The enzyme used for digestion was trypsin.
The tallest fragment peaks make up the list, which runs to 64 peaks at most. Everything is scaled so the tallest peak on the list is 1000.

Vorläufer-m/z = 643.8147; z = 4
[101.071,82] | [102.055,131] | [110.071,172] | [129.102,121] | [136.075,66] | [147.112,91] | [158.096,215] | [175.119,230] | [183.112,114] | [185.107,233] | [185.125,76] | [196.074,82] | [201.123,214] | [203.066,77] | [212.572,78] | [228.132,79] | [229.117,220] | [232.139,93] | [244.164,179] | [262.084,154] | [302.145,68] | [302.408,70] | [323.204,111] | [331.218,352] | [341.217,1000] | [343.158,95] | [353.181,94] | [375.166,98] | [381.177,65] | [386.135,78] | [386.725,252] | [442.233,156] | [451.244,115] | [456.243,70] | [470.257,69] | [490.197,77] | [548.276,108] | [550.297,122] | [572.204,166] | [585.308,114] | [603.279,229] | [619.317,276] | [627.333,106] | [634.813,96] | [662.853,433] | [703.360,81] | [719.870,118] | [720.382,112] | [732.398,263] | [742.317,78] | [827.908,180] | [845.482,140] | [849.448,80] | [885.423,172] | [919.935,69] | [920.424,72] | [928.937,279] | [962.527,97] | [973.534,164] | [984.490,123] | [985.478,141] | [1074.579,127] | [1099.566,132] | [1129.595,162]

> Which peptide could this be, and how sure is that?
LDLNM(ox)LSDSENPQHLELHEPPK [almost certain, 99%]

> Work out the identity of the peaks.
147.112 y1
244.164 y2
341.217 y3
470.257 y4
849.448 y7
962.527 y8
550.297 y9(2+)
662.853 y11(2+)
442.233 y11(3+)
719.870 y12(2+)
827.908 y14(2+)
885.423 y15(2+)
928.937 y16(2+)
985.478 y17(2+)
229.117 b2
456.243 b4
603.279 b5
129.102 y1-H2O
323.204 y3-H2O
919.935 y16-H2O(2+)
920.424 y16-NH3(2+)
201.123 a2
203.066 int(SD)
228.132 int(LN)
262.084 int(NM(ox))
343.158 int(DLN)
375.166 int(LNM(ox))
490.197 int(DLNM(ox))
101.071 imm. Q
102.055 imm. E
110.071 imm. H
720.382 y12(2+) 13C

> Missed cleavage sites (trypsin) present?
It has none.